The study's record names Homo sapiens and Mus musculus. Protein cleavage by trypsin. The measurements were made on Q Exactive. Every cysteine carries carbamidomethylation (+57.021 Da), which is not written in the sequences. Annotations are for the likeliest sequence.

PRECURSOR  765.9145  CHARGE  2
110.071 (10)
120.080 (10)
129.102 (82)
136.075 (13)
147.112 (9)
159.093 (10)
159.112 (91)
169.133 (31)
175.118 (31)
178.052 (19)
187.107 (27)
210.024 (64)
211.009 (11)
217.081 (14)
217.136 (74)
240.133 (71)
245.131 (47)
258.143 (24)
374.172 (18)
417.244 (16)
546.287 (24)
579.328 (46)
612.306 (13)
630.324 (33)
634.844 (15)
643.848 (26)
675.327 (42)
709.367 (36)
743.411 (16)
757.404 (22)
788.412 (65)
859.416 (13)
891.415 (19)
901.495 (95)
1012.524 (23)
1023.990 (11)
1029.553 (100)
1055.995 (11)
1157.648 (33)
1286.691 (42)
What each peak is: [(175.118, "y1"), (217.136, "a2"), (240.133, "int EK-H2O"), (245.131, "b2"), (258.143, "int EK"), (374.172, "b3"), (417.244, "y3"), (546.287, "y4"), (579.328, "y9 2+"), (630.324, "b5"), (634.844, "y10-H2O 2+"), (643.848, "y10 2+"), (675.327, "y5"), (709.367, "y11 2+"), (743.411, "b6"), (757.404, "parent-NH3 2+"), (788.412, "y6"), (901.495, "y7"), (1012.524, "y8-NH3"), (1029.553, "y8"), (1157.648, "y9"), (1286.691, "y10")]
ID: IMEKQLLEELER
Assignment confidence: firm, 99%
Modifications: none
Chemical formula: C66H115N17O22S
Theoretical neutral mass: 1529.8123 Da
Precursor mass error: +1.4 ppm
Bonds covered: 10 of 11
Precursor neutral mass: 1529.814 Da
Residues whose order the peaks leave open: L10-E11